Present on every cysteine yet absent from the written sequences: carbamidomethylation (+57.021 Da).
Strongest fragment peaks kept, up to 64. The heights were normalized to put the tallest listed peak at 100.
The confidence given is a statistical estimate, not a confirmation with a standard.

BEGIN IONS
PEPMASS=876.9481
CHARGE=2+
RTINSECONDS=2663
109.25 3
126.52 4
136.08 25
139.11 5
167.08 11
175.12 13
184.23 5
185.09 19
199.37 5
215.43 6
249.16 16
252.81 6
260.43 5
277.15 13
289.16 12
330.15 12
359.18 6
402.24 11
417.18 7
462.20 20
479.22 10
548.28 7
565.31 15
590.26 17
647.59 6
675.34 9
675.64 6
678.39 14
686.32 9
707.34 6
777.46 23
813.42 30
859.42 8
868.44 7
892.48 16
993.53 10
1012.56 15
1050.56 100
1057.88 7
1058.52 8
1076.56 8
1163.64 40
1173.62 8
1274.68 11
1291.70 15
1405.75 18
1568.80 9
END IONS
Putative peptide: PSYNQLGTDVLYINR (confidence 99%)
Precursor mass error: -1.5 ppm; Matched intensity: 73%; Bonds covered: 13 of 14; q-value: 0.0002; Measured neutral mass: 1751.882 Da
Fragment matches: y9 (1050.56) | y10 (1163.64) | imm(Y) (136.08) | y6 (777.46) | b4 (462.20) | b2 (185.09) | y12 (1405.75) | b5 (590.26) | y7 (892.48) | internal LY-CO (249.16) | y4 (565.31) | y11 (1291.70) | y5 (678.39) | internal LY (277.15) | y1 (175.12) | b3-H2O (330.15) | y2 (289.16) | y3 (402.24) | b2-H2O (167.08) | y11-NH3 (1274.68) | y8 (993.53) | y13 (1568.80) | b6-NH3 (686.32) | precursor-NH3(2+) (868.44) | y4-NH3 (548.28)

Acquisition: The biological material was derived from Prevotella intermedia ATCC 25611 = DSM 20706. Recorded for this sample: strain: ATCC 25611. The protein sample was treated with trypsin for digestion. Run on Orbitrap Fusion Lumos.